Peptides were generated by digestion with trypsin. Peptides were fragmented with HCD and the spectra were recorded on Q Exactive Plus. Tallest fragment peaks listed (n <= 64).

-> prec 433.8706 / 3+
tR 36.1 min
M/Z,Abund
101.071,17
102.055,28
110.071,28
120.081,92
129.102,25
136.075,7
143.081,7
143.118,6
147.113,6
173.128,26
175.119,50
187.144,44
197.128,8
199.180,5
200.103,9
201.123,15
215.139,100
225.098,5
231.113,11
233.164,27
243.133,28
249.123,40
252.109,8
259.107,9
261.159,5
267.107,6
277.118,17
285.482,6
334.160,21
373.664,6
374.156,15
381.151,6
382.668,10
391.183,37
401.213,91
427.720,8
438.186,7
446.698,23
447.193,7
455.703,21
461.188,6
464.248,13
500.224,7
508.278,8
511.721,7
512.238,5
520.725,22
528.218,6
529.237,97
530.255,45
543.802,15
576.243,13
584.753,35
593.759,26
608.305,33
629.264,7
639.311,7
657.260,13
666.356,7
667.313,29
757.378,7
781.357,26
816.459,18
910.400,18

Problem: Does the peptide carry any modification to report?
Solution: The answer is no.

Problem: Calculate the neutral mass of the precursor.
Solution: Evaluating 3 × (m/z − 1.00728) gives 1298.590 Da.

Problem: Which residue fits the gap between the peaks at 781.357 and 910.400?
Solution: Observed 129.043, residue mass 129.043, matched to glutamate (E).

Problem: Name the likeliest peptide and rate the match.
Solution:
- LEFENHEPER: 99%

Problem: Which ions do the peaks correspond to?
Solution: 102.055 -> imm(E), 110.071 -> imm(H), 120.081 -> imm(F), 175.119 -> y1, 215.139 -> a2, 243.133 -> b2, 249.123 -> internal EF-CO, 252.109 -> internal NH, 259.107 -> internal EF-H2O, 267.107 -> internal HE, 277.118 -> internal EF, 334.160 -> y5^2, 381.151 -> internal ENH, 382.668 -> y6-NH3^2, 391.183 -> y6^2, 401.213 -> y3, 446.698 -> y7-H2O^2, 447.193 -> y7-NH3^2, 455.703 -> y7^2, 520.725 -> y8-NH3^2, 528.218 -> internal FENH, 529.237 -> y8^2, 530.255 -> y4, 584.753 -> y9-H2O^2, 593.759 -> y9^2, 667.313 -> y5, 781.357 -> y6, 910.400 -> y7